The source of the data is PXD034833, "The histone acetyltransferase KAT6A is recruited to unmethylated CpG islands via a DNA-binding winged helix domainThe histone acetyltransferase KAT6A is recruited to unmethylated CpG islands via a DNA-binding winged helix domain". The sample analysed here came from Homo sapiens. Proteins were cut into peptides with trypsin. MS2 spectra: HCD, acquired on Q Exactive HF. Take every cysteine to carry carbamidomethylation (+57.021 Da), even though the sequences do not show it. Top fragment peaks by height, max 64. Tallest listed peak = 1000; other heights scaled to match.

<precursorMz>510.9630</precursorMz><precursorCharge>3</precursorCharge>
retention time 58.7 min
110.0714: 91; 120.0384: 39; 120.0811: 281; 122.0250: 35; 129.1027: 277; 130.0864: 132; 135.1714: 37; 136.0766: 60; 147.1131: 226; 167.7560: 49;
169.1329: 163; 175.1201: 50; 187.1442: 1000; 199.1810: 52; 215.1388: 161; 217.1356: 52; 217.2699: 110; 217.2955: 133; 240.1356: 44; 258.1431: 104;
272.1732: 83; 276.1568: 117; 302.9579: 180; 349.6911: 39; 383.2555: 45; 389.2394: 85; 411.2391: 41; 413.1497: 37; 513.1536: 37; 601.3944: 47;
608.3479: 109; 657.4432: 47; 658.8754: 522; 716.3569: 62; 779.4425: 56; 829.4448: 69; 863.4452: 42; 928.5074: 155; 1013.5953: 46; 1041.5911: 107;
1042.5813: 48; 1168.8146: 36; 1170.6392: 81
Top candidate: TLTTLREDLVLEK
Assignment confidence: 99%
PTMs: none | Chemical formula: C67H119N17O23 | Precursor mass error: +0.5 ppm
Identified fragments: 147.11 -> y1+ | 276.16 -> y2+ | 389.24 -> y3+ | 601.39 -> y5+ | 608.35 -> y10++ | 658.88 -> y11++ | 215.14 -> b2+ | 129.10 -> y1-H2O+ | 130.09 -> y1-NH3+ | 258.14 -> y2-H2O+ | 187.14 -> a2+